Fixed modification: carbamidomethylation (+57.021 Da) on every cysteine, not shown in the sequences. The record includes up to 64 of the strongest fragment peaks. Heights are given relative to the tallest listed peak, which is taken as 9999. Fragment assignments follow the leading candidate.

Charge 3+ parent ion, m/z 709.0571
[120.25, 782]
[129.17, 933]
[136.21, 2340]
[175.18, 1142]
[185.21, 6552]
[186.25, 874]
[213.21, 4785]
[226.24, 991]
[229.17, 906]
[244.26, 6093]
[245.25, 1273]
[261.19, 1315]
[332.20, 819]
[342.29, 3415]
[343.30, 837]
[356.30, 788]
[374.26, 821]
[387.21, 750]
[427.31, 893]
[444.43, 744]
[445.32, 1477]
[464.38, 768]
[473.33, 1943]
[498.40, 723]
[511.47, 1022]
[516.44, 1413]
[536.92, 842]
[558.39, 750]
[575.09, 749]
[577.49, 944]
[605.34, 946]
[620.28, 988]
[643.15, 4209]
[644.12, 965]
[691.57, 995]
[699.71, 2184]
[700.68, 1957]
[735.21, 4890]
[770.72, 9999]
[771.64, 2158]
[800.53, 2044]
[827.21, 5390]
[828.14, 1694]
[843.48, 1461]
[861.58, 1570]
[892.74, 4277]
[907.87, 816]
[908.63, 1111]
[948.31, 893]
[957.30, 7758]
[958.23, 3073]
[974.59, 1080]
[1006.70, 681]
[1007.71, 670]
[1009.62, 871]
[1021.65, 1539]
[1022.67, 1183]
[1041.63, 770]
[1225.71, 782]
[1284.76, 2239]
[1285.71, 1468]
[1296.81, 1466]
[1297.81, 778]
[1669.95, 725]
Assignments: 244.26 = y2 | 536.92 = y9²⁺ | 1284.76 = y11 | 643.15 = y11²⁺ | 699.71 = y12²⁺ | 735.21 = y13²⁺ | 770.72 = y14²⁺ | 827.21 = y15²⁺ | 892.74 = y16²⁺ | 957.30 = y17²⁺ | 1006.70 = y18²⁺ | 213.21 = b2 | 342.29 = b3 | 473.33 = b4 | 129.17 = y1-H2O | 226.24 = y2-H2O | 948.31 = y17-H2O²⁺ | 185.21 = a2 | 445.32 = a4 | 558.39 = a5 | 1285.71 = y11 iso1
Likeliest peptide: LVEMIAALPDSERETLLPK (99%)
Modifications: none
Calculated mass: 2124.1500 Da
Precursor mass error: -0.3 ppm
Matched intensity: 59%
Bonds covered: 10 of 18
Observed mass: 2124.149 Da
Order taken from the database: P9-D10, S11-L17, P18-K19

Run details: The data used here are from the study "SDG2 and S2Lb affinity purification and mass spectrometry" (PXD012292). The sample was prepared from Arabidopsis thaliana. Affinity purification-mass spectrometry was used to identify proteins interacting with the Arabidopsis histone H3K4 methyltransferase SDG2 and the COMPASS-like subunit S2Lb. Immunoprecipitates from myc-SDG2 and S2Lb-GFP expressing seedlings were compared with wild-type seedling controls across biological replicates. Peptides were generated by digestion with trypsin. MS instrument: Orbitrap Fusion. Fragment tolerance: 0.5 m/z.